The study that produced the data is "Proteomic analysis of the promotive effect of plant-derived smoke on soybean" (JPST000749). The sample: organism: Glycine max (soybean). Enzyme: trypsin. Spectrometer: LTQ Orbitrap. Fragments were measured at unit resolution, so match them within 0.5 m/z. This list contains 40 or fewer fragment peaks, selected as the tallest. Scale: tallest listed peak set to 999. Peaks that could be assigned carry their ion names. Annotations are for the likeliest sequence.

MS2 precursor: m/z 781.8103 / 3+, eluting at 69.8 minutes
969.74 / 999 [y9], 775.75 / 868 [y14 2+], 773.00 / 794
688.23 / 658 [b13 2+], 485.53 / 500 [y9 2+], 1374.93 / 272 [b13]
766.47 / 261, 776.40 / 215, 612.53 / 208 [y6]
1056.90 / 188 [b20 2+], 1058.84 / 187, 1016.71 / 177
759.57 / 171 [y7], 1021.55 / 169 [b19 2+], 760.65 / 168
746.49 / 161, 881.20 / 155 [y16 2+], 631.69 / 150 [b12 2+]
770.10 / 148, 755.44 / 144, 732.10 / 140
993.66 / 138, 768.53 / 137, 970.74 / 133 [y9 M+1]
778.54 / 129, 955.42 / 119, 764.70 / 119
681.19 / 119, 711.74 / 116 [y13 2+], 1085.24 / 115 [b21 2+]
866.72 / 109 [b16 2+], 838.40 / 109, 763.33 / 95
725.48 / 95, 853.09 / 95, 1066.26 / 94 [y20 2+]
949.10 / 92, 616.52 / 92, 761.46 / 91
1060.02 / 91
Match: LVTVGLPNKPLELPIFPLVAGR
Confidence in the match: 99%
Other possibilities: n/a
Modifications: none
Calculated mass: 2342.4090 Da
Intensity explained: 56%
Bond coverage: 11 of 21
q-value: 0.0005
Measured neutral mass: 2342.409 Da